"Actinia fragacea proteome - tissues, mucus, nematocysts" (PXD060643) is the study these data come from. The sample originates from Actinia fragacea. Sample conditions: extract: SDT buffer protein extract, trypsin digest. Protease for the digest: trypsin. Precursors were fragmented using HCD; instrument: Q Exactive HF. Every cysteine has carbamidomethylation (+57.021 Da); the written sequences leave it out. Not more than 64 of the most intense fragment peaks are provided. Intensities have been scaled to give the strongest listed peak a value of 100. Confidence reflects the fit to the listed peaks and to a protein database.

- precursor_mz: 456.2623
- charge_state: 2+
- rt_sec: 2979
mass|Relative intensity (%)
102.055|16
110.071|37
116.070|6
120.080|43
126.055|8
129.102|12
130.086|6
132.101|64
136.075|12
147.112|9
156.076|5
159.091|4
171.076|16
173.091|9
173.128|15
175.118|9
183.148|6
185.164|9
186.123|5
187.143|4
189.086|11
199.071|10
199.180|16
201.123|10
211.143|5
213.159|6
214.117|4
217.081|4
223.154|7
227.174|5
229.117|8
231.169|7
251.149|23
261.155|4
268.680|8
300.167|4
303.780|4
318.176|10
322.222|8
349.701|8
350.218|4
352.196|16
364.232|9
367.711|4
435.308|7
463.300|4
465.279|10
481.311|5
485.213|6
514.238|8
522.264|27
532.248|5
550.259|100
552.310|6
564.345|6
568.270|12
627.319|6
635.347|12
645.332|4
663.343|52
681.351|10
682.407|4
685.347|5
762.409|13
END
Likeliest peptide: ESTLHLVL
How sure: 98%
Not ruled out: none
Formula: C41H70N10O13
Bonds covered: 5 of 7
Precursor neutral mass: 910.510 Da
Specificity: one end was not made by the enzyme
Explained peaks: b5-H2O (550.259) | y1 (132.101) | b6-H2O (663.343) | imm H (110.071) | int(LH) (251.149) | a1 (102.055) | int(TLH) (352.196) | b7-H2O (762.409) | b5 (568.270) | a2 (189.086) | int(TLHL) (465.279) | b6 (681.351) | b2-H2O (199.071) | int(LHL) (364.232) | y2 (231.169) | int(LH-CO) (223.154) | y2-H2O (213.159) | y4 (481.311) | b2 (217.081) | int(HLV) (350.218) | y4-H2O (463.300)